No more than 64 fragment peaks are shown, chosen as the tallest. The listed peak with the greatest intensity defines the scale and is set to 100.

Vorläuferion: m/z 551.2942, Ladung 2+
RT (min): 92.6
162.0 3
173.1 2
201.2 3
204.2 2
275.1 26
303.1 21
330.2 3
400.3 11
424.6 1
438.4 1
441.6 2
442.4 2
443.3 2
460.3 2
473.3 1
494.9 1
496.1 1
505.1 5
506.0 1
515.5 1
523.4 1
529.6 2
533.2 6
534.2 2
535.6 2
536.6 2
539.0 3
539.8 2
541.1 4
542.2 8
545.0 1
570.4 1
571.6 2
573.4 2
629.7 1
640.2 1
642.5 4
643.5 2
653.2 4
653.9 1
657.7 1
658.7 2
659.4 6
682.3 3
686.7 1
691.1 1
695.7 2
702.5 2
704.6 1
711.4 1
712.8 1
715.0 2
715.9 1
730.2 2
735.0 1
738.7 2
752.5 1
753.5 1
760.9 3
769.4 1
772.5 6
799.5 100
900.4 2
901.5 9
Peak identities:
a2	275.1
b2	303.1
b3	400.3
y4	460.3
precursor-H2O^2+	542.2
b5	642.5
b5 M+1	643.5
y6	702.5
y7	799.5
Peptide: [+26.0157]-LYPELPESK
Confidence in the match: 80%
Precursor neutral mass: 1100.574 Da

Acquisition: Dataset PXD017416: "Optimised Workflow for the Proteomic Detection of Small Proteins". Derived from Bacillus subtilis subsp. subtilis str. 168. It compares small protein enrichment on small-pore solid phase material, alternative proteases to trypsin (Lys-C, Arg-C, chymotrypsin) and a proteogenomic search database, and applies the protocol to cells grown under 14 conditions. Sample conditions: strain: 168 trp+; material: cells; extract: trypsin digest; method: LTQ Orbitrap Elite, CID. Proteins were proteolysed with trypsin. Fragment ions were generated by CID. MS2 resolution: low (0.5 m/z tolerance).